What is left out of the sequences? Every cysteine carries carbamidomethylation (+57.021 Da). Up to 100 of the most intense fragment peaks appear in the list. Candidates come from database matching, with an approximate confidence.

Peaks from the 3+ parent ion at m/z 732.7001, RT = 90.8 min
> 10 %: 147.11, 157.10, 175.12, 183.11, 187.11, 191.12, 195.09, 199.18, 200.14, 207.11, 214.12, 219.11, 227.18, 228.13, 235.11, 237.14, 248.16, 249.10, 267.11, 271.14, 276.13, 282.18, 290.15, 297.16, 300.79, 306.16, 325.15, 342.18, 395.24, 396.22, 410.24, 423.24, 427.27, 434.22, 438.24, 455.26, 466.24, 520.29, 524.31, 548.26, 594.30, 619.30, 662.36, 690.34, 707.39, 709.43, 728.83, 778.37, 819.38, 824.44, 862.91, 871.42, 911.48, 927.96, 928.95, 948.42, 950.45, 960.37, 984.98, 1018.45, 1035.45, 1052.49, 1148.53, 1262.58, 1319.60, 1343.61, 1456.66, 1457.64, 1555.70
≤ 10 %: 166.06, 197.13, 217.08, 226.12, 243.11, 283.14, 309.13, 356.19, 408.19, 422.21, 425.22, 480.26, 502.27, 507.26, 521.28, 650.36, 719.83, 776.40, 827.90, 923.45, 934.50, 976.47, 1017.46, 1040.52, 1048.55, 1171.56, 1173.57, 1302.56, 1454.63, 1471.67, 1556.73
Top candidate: AGVNISVVHGNLSEEAANQMR
Confidence: secure
Alternative assignments: none
Modifications: none | Mass error: +1.4 ppm | Intensity explained: 63% | Bond coverage: 18 of 20 | From protein: Oxygen-dependent coproporphyrinogen-III oxidase, mitochondrial (Cpox, Q3B7D0) | Organism: Rattus norvegicus
What each peak is: 157.10 int(GV), 175.12 y1, 187.11 int(SV), 195.09 int(HG), 200.14 a3, 214.12 int(VN), 217.08 int(SE), 228.13 b3, 237.14 int(VH), 243.11 int(NQ), 271.14 int(GVN), 306.16 y2, 309.13 int(HGN), 325.15 b4-NH3, 342.18 b4, 422.21 int(HGNL), 423.24 int(SVVH), 427.27 a5, 434.22 y3, 438.24 b5-NH3, 455.26 b5, 548.26 y4, 619.30 y5, 690.34 y6, 719.83 y13-H2O^2+, 728.83 y13^2+, 778.37 y14^2+, 819.38 y7, 827.90 y15^2+, 862.91 y16-NH3^2+, 871.42 y16^2+, 927.96 y17^2+, 934.50 b10, 948.42 y8, 976.47 y18-NH3^2+, 984.98 y18^2+, 1035.45 y9, 1048.55 b11, 1148.53 y10, 1262.58 y11, 1302.56 y12-NH3, 1319.60 y12, 1456.66 y13, 1555.70 y14

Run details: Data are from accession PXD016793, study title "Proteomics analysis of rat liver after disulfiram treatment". Species: Rattus norvegicus. The sample: strain: Sprague-Dawley; material: liver; treatment: disulfiram; dose: 100 mg/kg body weight; medium: standard diet; time: 12 weeks. The digest was prepared with trypsin. Mass spectrometer Q Exactive, fragmentation HCD.